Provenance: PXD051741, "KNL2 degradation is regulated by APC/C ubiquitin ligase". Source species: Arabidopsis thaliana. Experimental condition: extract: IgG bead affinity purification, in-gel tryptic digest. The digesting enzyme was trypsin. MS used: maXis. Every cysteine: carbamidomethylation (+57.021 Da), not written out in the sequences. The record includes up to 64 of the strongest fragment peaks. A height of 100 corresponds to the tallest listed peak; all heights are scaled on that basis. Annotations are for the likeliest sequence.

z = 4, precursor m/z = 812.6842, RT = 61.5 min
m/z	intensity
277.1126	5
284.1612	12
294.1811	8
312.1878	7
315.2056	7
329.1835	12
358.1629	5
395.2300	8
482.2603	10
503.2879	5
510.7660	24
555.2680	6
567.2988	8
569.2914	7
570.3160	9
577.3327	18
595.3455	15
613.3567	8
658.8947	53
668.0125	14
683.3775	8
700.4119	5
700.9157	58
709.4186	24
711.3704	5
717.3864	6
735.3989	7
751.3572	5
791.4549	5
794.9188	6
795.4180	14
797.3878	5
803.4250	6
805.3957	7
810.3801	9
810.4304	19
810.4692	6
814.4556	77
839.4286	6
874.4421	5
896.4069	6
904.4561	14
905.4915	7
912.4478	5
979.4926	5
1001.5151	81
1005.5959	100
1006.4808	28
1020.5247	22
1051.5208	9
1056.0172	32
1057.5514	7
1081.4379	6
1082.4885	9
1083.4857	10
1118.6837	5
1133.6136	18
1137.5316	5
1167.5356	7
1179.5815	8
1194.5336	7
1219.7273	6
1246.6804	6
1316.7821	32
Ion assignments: {"y3+": 315.2056, "y11+": 1167.5356, "y15++": 795.4180, "y19++": 1001.5151, "y19+++": 668.0125, "b6+": 735.3989, "b8+": 905.4915, "b9+": 1020.5247, "b9++": 510.7660, "b10+": 1133.6136, "b10++": 567.2988, "b11+": 1246.6804, "b6-H2O+": 717.3864, "int VSP": 284.1612}
Sequences that fit:
#1 WVQHLAGIDILPEVSPVLLGQEAHNTDPAK (0.90)
Modified residues: none
Elemental formula: C147H231N39O44
Matched intensity: 24%
Backbone bonds with an ion: 8 of 29
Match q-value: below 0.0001
Observed mass: 3246.708 Da